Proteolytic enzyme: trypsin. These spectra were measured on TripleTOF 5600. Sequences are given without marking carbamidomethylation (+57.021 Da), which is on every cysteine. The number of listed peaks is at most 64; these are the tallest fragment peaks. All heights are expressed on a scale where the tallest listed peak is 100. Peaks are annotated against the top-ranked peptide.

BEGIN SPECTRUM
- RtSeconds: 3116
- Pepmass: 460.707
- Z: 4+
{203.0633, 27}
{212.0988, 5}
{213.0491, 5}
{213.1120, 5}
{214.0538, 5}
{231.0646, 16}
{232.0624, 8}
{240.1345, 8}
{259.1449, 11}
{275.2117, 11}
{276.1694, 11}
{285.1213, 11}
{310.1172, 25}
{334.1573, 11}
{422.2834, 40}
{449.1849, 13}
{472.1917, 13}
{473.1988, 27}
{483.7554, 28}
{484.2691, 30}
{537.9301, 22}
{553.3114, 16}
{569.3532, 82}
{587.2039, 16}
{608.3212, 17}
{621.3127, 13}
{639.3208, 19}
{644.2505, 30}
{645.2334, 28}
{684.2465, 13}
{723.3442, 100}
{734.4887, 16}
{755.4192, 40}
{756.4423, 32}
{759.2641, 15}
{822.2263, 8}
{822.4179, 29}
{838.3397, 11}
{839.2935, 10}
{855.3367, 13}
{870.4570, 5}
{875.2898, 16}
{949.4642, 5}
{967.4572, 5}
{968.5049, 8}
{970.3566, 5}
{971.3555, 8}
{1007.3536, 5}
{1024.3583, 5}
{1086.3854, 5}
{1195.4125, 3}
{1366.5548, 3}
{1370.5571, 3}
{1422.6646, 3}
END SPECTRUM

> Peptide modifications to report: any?
No, there is none to report.

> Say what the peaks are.
569.35: y4
755.42: y5
422.28: y3
483.76: y7 2+
203.06: a2
310.12: internal HGD
231.06: b2
759.26: b7
684.25: b6-H2O
275.21: y2
838.34: b14-H2O 2+
971.36: b9
213.05: b2-H2O

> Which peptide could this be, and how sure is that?
DDGNYHGDPNWFFKK
Conf.: 99%